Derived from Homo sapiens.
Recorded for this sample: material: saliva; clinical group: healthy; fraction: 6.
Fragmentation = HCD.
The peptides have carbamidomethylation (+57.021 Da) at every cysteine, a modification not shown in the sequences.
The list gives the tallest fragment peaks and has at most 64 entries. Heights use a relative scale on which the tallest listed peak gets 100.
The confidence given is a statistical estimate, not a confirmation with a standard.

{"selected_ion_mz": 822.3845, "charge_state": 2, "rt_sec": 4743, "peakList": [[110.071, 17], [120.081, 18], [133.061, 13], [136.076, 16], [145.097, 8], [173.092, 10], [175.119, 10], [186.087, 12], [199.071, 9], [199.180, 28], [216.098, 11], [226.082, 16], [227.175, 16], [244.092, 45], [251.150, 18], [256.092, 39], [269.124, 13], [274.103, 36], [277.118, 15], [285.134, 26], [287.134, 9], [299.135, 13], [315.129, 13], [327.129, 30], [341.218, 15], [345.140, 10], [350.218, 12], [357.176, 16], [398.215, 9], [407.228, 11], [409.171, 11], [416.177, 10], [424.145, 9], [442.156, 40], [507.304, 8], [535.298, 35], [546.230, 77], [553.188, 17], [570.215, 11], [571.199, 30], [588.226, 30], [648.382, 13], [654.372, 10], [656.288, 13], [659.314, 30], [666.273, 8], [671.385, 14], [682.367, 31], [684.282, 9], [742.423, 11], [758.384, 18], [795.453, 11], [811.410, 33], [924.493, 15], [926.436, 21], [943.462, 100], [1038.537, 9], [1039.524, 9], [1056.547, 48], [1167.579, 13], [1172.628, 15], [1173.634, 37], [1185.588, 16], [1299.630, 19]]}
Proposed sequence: GDTANEIGQVLHFEN, 99%
Calculated monoisotopic mass: 1642.7587 Da
Share of listed intensity explained: 68%
Protein match: Serpin B5 (SERPINB5, P36952)
Protein's organism: Homo sapiens
Identified fragments: imm H at 110.071; imm F at 120.081; y1 at 133.061; int TA-CO at 145.097; int TA at 173.092; int AN at 186.087; y2-H2O at 244.092; int LH at 251.150; b3-H2O at 256.092; int TAN-H2O at 269.124; b3 at 274.103; int FE at 277.118; int HF at 285.134; int TAN at 287.134; int ANE at 315.129; b4-H2O at 327.129; int QVL at 341.218; b4 at 345.140; int VLH at 350.218; int NEI at 357.176; int LHF at 398.215; y3 at 409.171; int TANE at 416.177; b5-NH3 at 442.156; y4 at 546.230; b6-H2O at 570.215; b6-NH3 at 571.199; b6 at 588.226; y5 at 659.314; b7-NH3 at 684.282; y6 at 758.384; y8-NH3 at 926.436; y8 at 943.462; y9-H2O at 1038.537; y9-NH3 at 1039.524; y9 at 1056.547; y10-H2O at 1167.579; y10 at 1185.588; y11 at 1299.630